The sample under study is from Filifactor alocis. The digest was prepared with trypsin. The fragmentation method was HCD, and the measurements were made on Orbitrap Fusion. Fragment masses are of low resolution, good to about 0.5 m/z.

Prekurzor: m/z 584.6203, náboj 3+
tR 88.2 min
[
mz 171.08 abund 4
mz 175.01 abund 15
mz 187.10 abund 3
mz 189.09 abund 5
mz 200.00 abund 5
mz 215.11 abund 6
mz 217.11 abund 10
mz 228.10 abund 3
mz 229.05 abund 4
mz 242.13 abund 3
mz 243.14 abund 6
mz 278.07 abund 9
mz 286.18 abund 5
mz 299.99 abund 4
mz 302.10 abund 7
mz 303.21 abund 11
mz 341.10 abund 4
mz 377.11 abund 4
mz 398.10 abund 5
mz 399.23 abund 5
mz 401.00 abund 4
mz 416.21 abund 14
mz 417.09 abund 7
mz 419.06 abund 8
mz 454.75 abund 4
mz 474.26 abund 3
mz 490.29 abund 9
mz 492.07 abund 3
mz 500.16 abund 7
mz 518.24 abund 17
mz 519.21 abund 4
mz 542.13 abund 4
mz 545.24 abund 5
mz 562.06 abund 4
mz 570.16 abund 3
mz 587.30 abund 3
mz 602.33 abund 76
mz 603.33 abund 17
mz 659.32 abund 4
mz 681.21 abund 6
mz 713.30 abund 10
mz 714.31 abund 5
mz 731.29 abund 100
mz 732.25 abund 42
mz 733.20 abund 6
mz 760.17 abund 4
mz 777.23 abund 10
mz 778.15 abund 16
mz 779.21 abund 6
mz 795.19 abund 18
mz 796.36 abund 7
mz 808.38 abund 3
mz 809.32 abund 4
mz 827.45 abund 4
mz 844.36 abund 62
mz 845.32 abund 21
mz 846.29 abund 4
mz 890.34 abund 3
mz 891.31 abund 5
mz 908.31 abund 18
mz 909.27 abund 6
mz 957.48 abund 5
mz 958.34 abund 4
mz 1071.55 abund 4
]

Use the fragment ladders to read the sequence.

Given a precursor m/z of 584.6203 and a charge of 3+, the neutral mass equals 1750.839 Da.

The y series goes from the C-terminus, and its starting value is water plus a proton (19.018):
y1 175.01: +155.99 = R
y2 303.21: +128.20 = K/Q
y3 416.21: +113.00 = L/I
y4 545.24: +129.03 = E
y5 602.33: +57.09 = G
y6 731.29: +128.96 = E
y7 844.36: +113.07 = L/I
y8 957.48: +113.12 = L/I
y9 1071.55: +114.07 = N
MH+ exceeds the last y ion by 680.30, corresponding to a gap that this step does not resolve

Take a proton (1.007) as the start and read the b series from the N-terminus:
b2 217.11: +216.10 = a gap that could be D + T, or E + S
b4 419.06: +201.95 = a gap that could be A + M, or D + S, or T + T
b5 518.24: +99.18 = V
b6 681.21: +162.97 = Y
b7 795.19: +113.98 = N
b8 908.31: +113.12 = L/I

So far the sequence reads [216.10][201.95]VYNLLEGEL(K/Q)R, with masses in place of the unread parts. Leu and Ile weigh the same, so both are written L.

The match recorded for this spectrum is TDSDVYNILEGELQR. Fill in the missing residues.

Gap 216.10 -> TD (216.075)
Gap 201.95 -> SD (202.059)
The whole peptide comes to 1750.837 Da, against 1750.839 measured.

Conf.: confident, 99%
Fragment ions: 175.01 (y1) | 189.09 (a2) | 217.11 (b2) | 303.21 (y2) | 416.21 (y3) | 419.06 (b4) | 454.75 (b8(2+)) | 500.16 (b5-H2O) | 518.24 (b5) | 519.21 (b5 isotope) | 545.24 (y4) | 602.33 (y5) | 603.33 (y5 isotope) | 681.21 (b6) | 713.30 (y6-H2O) | 731.29 (y6) | 732.25 (y6 isotope) | 777.23 (b7-H2O) | 795.19 (b7) | 796.36 (b7 isotope) | 844.36 (y7) | 845.32 (y7 isotope) | 890.34 (b8-H2O) | 891.31 (b8-NH3) | 908.31 (b8) | 909.27 (b8 isotope) | 957.48 (y8) | 1071.55 (y9)